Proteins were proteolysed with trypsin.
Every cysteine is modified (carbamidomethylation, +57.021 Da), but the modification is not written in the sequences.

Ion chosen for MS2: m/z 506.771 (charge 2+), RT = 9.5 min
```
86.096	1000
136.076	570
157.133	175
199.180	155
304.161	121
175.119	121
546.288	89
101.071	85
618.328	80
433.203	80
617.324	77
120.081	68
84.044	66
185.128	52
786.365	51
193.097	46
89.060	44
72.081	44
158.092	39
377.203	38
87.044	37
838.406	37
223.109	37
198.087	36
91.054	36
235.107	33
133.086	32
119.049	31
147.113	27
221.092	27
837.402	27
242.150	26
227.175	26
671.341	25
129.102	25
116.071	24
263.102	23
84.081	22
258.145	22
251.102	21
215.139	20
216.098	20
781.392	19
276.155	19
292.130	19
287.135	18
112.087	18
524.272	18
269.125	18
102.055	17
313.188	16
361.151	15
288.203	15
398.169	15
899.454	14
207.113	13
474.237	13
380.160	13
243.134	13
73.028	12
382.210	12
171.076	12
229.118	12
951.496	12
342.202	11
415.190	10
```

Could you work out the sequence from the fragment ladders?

Precursor: m/z 506.771; charge: 2+; neutral mass: 1011.527 Da.

y series | from C-terminus | start H2O + H+ (19.018):
y1 147.113: +128.095 = K
y2 276.155: +129.042 = E
y3 377.203: +101.048 = T
y4 524.272: +147.069 = F
y5 671.341: +147.069 = F
y6 786.365: +115.024 = D
y7 899.454: +113.089 = L/I
Whole peptide (MH+) minus the last y ion: 113.08 = L/I

Series: b; read from: N-terminus; start: a proton (1.007):
b2 227.175: +226.168 = a gap consistent with L/I + L/I
b3 342.202: +115.027 = D

So the match is LLDFFTEK, and its mass works out to 1011.528 Da. Telling L from I takes more than these masses.

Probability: 0.99
Interpreted peaks:
84.044	Imm-E-H2O
84.081	Imm-K-NH3
86.096	Imm-L/I
102.055	Imm-E
120.081	Imm-F
129.102	y1-H2O
147.113	y1
199.180	a2
227.175	b2
258.145	y2-H2O
276.155	y2
342.202	b3
377.203	y3
524.272	y4
618.328	b5-H2O
671.341	y5
786.365	y6
899.454	y7